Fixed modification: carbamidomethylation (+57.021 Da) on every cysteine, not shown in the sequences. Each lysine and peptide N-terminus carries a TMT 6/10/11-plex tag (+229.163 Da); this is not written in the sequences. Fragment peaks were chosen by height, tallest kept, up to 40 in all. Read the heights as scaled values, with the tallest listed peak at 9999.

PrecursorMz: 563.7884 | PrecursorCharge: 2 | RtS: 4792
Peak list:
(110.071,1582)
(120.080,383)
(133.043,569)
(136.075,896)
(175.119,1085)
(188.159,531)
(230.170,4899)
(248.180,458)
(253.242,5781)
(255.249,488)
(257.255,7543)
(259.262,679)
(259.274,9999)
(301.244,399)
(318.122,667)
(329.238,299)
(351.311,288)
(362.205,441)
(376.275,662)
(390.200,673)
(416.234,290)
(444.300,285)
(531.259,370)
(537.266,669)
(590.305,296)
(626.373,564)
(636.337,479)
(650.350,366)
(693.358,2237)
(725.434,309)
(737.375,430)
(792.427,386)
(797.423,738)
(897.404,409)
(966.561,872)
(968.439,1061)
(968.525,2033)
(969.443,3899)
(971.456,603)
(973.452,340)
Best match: CFVGVCR
Conf.: good, 90%
Modified residues: only the fixed ones | Formula: C45[13C]4H80N13[15N]O12S2 | Theoretical neutral mass: 1125.5626 Da | Matched intensity: 24% | Bond coverage: 6 of 6 | Protein: PH domain-containing protein (MGAL_10B044939, A0A8B6BZI0) | Residues: 701-707 | Organism: Mytilus galloprovincialis | Observed mass: 1125.562 Da | Order not fixed by the main ion series: none
Peak identities:
175.119: y_1 +R
590.305: y_5
737.375: y_6 +F
390.200: b_1 +C
537.266: b_2 +F
636.337: b_3 +V
693.358: b_4 +G
792.427: b_5 +V
318.122: y_2-NH3
362.205: a_1
120.080: immonium F
133.043: immonium C(cam)
230.170: tag ion

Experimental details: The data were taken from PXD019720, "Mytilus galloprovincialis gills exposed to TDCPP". The sample comes from Mytilus galloprovincialis. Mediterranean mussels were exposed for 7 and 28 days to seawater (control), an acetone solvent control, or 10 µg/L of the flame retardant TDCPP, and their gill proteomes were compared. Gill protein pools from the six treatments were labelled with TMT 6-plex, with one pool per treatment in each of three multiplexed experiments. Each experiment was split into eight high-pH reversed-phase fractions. Sample details: run type: fraction series; material: gills; mixed conditions: control, solvent control (acetone) and TDCPP 10 µg/L at 7 and 28 days; extract: high pH reversed-phase peptide fraction; fraction: fraction 7. For digestion, trypsin was used. Recorded on LTQ Orbitrap Elite.